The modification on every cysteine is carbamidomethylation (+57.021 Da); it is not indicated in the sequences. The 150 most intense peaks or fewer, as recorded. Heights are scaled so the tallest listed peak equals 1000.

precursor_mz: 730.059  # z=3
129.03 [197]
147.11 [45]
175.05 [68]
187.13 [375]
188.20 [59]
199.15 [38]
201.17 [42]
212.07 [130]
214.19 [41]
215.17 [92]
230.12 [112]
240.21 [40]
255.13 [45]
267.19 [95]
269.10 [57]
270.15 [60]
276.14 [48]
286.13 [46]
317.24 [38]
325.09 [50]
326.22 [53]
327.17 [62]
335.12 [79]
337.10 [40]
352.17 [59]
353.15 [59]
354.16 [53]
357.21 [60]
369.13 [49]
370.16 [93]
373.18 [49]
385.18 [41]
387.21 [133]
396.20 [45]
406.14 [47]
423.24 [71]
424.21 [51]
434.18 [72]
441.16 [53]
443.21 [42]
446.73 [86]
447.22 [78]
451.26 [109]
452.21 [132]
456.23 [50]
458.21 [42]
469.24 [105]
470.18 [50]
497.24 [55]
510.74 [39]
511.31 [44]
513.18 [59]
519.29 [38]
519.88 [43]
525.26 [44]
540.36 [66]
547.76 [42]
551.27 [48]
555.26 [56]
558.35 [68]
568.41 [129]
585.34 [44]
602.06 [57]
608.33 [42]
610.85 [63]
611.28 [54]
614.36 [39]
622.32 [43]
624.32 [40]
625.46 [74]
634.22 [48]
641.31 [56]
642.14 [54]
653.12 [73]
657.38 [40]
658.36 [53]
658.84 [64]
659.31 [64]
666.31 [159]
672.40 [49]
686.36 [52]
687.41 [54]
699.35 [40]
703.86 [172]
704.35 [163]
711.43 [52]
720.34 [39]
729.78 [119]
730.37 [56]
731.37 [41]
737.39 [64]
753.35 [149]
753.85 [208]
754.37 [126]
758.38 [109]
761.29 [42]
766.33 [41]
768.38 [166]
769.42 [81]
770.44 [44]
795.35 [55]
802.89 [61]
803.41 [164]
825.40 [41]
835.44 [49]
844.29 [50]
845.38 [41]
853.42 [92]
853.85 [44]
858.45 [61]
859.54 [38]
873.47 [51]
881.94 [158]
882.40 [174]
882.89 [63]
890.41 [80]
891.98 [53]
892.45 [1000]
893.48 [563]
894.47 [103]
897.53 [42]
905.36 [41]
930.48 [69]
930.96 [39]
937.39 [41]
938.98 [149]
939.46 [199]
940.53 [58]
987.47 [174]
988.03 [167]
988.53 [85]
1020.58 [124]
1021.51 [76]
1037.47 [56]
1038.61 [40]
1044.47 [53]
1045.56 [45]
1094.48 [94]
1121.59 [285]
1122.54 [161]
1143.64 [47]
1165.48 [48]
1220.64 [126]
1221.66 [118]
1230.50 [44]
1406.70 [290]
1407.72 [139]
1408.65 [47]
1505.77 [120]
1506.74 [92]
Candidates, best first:
- TLPNGTVVGEVTKPETINYR (99%)
Modifications: none | Formula: C96H158N26O32 | Monoisotopic mass: 2187.1535 Da | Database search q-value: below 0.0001 | Protein: DNA-directed RNA polymerase subunit gamma (rpoC1, Q110H2) | Position in protein: 28-47 | Species: Trichodesmium erythraeum | Neutral mass: 2187.155 Da | Order not fixed by the main ion series: T1-L2, G9-E10, T16-I17, N18-Y19
Interpreted peaks:
175.05 y1
187.13 a2
215.17 b2
434.18 y3-H2O
446.73 y7^2
452.21 y3
610.85 y10^2
666.31 y5
703.86 y12^2
795.35 y6
802.89 y14^2
853.42 y15^2
882.40 y16^2
892.45 y7
893.48 y7 iso1
939.46 y17^2
987.47 y18^2
1020.58 y8
1021.51 y8 iso1
1121.59 y9
1122.54 y9 iso1
1220.64 y10
1221.66 y10 iso1
1406.70 y12
1407.72 y12 iso1
1505.77 y13
1506.74 y13 iso1

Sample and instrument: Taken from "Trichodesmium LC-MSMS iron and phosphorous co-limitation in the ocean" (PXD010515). The origin of the sample is Trichodesmium erythraeum IMS101. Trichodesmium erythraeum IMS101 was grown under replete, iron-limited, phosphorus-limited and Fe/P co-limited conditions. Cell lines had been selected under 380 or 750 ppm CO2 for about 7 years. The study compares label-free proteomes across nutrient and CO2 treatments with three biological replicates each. Sample conditions: strain: IMS101. The protease here was trypsin. The experiment used Orbitrap Fusion as its mass spectrometer. Fragment m/z values are accurate only to about 0.5.